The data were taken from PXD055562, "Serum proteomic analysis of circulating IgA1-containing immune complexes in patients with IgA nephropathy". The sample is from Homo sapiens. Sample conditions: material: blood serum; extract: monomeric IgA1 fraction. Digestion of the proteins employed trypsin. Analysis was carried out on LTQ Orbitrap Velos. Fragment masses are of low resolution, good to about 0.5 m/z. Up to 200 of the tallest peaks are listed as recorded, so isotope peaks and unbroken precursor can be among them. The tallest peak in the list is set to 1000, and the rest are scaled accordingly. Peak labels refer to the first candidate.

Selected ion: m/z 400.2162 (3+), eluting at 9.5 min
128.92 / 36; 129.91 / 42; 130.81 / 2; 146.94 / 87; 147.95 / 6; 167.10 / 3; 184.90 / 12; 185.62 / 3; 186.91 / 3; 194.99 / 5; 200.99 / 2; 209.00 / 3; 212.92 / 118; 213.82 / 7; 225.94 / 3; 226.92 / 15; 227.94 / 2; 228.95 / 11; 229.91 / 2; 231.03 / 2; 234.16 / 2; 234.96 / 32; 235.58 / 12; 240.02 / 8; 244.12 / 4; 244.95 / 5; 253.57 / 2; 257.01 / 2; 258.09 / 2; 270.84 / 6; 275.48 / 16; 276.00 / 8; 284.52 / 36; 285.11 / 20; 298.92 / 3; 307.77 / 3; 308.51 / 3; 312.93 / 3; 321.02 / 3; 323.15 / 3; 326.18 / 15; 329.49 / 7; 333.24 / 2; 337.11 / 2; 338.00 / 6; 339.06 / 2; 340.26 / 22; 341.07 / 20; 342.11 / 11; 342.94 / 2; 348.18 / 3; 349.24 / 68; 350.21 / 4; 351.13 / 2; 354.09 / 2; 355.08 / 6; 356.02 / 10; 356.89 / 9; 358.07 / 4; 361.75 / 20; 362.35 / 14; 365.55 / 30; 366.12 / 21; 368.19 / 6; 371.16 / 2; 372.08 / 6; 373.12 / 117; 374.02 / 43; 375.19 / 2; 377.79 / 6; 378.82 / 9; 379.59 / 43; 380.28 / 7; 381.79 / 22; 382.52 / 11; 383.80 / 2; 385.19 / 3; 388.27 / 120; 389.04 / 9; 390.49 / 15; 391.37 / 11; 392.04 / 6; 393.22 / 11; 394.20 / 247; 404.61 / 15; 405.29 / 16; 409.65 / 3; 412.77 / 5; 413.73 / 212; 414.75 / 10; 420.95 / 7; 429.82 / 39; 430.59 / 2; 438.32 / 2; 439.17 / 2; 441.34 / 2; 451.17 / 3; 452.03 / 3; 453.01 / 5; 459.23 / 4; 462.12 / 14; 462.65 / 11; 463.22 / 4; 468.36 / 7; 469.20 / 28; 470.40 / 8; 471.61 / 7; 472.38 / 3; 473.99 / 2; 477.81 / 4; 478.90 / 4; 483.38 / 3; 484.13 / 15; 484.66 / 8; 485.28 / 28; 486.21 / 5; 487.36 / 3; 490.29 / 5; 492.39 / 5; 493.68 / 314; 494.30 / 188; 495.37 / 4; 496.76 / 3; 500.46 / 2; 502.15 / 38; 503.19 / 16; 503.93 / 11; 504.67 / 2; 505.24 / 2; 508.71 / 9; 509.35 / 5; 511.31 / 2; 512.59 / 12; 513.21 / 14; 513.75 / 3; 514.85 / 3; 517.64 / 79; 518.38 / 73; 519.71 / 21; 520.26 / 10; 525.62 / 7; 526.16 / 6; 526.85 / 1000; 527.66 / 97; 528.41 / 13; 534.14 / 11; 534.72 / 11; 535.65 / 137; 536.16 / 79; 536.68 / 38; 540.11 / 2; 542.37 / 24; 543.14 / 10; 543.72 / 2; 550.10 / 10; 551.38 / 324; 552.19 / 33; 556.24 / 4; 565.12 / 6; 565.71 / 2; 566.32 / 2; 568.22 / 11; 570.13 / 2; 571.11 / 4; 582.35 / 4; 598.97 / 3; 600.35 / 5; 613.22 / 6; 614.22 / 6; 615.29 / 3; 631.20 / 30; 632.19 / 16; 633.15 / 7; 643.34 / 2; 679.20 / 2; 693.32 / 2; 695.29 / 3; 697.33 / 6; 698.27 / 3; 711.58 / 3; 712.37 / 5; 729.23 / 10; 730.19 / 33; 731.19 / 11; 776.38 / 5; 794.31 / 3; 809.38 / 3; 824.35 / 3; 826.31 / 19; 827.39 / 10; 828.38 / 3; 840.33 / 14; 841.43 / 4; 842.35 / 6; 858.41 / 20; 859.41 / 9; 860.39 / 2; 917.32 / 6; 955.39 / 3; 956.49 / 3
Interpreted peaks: 146.94: y1 | 373.12: y3 | 535.65: y10 2+ | 413.73: b8 2+ | 526.85: b10 2+ | 394.20: p-H2O 3+
Candidate: EVLGPDSKPEK
How sure: outside chance, 35%
Also possible: SFVAYEELIK - outside chance, 30%; something unlisted - outside chance, 35%